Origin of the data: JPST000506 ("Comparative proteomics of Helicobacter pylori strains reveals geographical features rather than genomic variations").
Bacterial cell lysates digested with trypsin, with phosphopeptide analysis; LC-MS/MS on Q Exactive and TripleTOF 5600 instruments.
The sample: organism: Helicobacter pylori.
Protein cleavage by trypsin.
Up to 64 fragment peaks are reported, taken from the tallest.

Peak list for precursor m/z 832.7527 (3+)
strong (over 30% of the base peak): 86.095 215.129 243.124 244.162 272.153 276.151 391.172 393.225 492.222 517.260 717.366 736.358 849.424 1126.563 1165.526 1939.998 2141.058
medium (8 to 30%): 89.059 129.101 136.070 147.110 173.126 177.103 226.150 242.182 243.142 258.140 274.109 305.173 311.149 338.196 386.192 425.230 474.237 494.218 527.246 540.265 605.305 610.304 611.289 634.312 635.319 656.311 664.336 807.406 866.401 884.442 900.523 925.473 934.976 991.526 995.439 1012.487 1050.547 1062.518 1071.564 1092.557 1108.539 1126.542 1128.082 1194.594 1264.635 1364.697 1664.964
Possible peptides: {"ELISNASDALDKLNYLMLTDEK": "confident, 99%"}
Elemental formula: C108H178N26O39S | Calculated mass: 2495.2465 Da | Matched intensity: 36% | Cleavages seen: 12 of 21 | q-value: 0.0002 | From protein: Chaperone protein HtpG (htpG, Q9ZMM2) | Protein positions: 33-54 | Protein's organism: Helicobacter pylori | Order taken from the database: E1-I3, S4-N5, S7-L13
Interpreted peaks:
- L/I immonium, 86.095
- y1-H2O, 129.101
- y1, 147.110
- y2-H2O, 258.140
- y2, 276.151
- y3, 391.172
- y7++, 425.230
- y4, 492.222
- b5-NH3, 540.265
- y5, 605.305
- b6-H2O, 610.304
- b6-NH3, 611.289
- y6, 736.358
- y7, 849.424
- y16++, 934.976
- y8, 1012.487
- y19-NH3++, 1062.518
- y9-H2O, 1108.539
- y9, 1126.542
- y17, 1939.998
- y19, 2141.058